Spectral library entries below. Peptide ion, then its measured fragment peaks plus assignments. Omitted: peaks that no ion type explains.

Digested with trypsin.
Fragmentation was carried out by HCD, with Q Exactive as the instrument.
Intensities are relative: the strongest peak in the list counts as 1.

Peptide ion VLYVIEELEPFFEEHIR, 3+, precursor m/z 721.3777
MZ 175.119 INT 0.186 "y1"
MZ 185.165 INT 0.563 "a2"
MZ 213.159 INT 0.433 "b2"
MZ 215.139 INT 0.167 "internal IE-CO"
MZ 217.133 INT 0.091 "internal PF-CO"
MZ 225.123 INT 0.040 "internal IE-H2O"
MZ 227.102 INT 0.061 "internal EP"
MZ 231.097 INT 0.046 "internal EE-CO"
MZ 235.144 INT 0.261 "internal YV-CO"
MZ 241.081 INT 0.045 "internal EE-H2O"
MZ 243.133 INT 0.297 "internal IE"
MZ 245.128 INT 0.054 "internal PF"
MZ 249.160 INT 0.062 "internal LY-CO"
MZ 259.092 INT 0.163 "internal EE"
MZ 263.139 INT 0.202 "internal YV"
MZ 277.154 INT 0.083 "internal LY"
MZ 288.203 INT 0.054 "y2"
MZ 342.201 INT 0.072 "internal VIE"
MZ 354.165 INT 0.096 "internal IEE-H2O"
MZ 372.176 INT 0.296 "internal IEE"
MZ 376.222 INT 0.274 "b3"
MZ 425.261 INT 0.075 "y3"
MZ 471.243 INT 0.066 "internal VIEE"
MZ 475.291 INT 0.052 "b4"
MZ 485.260 INT 0.045 "internal IEEL"
MZ 501.219 INT 0.049 "internal EELE"
MZ 505.268 INT 0.047 "internal YVIE"
MZ 537.771 INT 0.189 "y8++"
MZ 554.304 INT 0.094 "y4"
MZ 593.287 INT 0.092 "y9-H2O++"
MZ 683.344 INT 0.099 "y5"
MZ 830.414 INT 0.208 "y6"
MZ 977.480 INT 0.078 "y7"
MZ 1074.535 INT 1.000 "y8"
MZ 1203.578 INT 0.196 "y9"
MZ 1316.663 INT 0.094 "y10"
MZ 1445.706 INT 0.071 "y11"
MZ 1574.748 INT 0.071 "y12"
Confidence: very strong, 99%